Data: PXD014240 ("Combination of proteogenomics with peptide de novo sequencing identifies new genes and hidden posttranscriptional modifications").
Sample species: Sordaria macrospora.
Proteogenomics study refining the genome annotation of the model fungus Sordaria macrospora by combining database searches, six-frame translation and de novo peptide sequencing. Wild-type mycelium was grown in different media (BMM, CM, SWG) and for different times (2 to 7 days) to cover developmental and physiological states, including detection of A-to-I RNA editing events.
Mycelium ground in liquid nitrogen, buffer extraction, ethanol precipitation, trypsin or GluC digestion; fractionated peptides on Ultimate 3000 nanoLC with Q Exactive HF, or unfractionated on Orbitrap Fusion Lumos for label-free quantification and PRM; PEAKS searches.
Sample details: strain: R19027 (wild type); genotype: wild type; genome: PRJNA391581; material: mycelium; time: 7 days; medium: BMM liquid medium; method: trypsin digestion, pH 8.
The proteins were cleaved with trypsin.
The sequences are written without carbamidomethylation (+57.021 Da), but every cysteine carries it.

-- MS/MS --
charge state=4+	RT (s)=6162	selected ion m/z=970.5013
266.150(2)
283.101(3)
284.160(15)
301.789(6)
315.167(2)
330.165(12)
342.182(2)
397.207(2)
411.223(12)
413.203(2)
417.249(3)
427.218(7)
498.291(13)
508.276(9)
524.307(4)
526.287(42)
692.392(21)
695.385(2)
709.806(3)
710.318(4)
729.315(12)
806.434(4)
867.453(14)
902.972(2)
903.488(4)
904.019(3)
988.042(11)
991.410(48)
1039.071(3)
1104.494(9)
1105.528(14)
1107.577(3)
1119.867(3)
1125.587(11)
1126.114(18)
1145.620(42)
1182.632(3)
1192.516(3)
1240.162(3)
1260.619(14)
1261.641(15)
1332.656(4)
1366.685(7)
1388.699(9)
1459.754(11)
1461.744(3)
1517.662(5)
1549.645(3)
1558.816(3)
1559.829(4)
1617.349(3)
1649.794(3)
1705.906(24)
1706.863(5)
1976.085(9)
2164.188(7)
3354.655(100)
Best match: LESPVPPFGGTGDFDISSTGLVFVAKDPELNPAIYTK (good)
PTMs: none | Chemical formula: C179H272N40O56 | Theoretical neutral mass: 3877.9666 Da | Intensity explained: 47% | Backbone bonds with an ion: 15 of 36 | Neutral mass: 3877.976 Da
Matched peaks: 411.223: y3, 524.307: y4, 692.392: y6, 806.434: y7, 1145.620: y10, 1260.619: y11, 1459.754: y13, 1558.816: y14, 1705.906: y15, 988.042: y18++, 1125.587: y21++, 330.165: b3, 427.218: b4, 526.287: b5, 867.453: b8, 508.276: b5-H2O, 498.291: a5, 266.150: SPV-H2O internal, 284.160: SPV internal, 315.167: AKD internal, 342.182: PPF internal, 413.203: ESPV internal, 417.249: GLVF internal, 1559.829: y14 isotope